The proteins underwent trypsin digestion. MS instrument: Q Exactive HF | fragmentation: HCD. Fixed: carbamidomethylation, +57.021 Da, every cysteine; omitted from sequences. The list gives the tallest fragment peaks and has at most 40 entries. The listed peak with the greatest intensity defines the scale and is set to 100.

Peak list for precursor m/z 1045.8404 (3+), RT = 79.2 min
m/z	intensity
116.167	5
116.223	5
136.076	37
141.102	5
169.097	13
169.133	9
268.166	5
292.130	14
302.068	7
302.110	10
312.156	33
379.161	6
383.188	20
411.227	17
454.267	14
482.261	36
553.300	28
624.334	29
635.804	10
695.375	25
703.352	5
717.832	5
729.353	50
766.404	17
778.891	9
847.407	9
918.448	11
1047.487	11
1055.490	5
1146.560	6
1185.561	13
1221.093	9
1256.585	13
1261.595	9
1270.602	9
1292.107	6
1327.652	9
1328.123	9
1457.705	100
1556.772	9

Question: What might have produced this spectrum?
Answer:
1) APVDVAAAAGNYTSYQVPVDVEASGHYQQK (confidence 0.99)

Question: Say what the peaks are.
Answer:
imm. Y	136.08
a2+	141.10
b2+	169.10
b3+	268.17
int(YQ)	292.13
int(PVD)	312.16
int(NYT)	379.16
b4+	383.19
int(PVDV)	411.23
a5+	454.27
b5+	482.26
b6+	553.30
b7+	624.33
b8+	695.38
y5+	703.35
y13++	729.35
b9+	766.40
y14++	778.89
y7+	847.41
y8+	918.45
y9+	1047.49
y10+	1146.56
y21++	1185.56
y22++	1221.09
y23++	1256.59
y11+	1261.60
b14-H2O+	1270.60
y24++	1292.11
y25++	1327.65
y13+	1457.71
y14+	1556.77

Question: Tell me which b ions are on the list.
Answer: b2, b3, b4, b5, b6, b7, b8 and b9.

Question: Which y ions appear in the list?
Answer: y5, y7, y8, y9, y10, y11, y13, y14, y21, y22, y23, y24 and y25.

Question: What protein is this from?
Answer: (thale cress) hypothetical protein (At1g27090, A0A178W3A8), residues 248 to 277; it is shared, with other genes numbering 1.

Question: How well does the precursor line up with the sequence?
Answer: Expected m/z 1045.8388; deviation +1.6 ppm.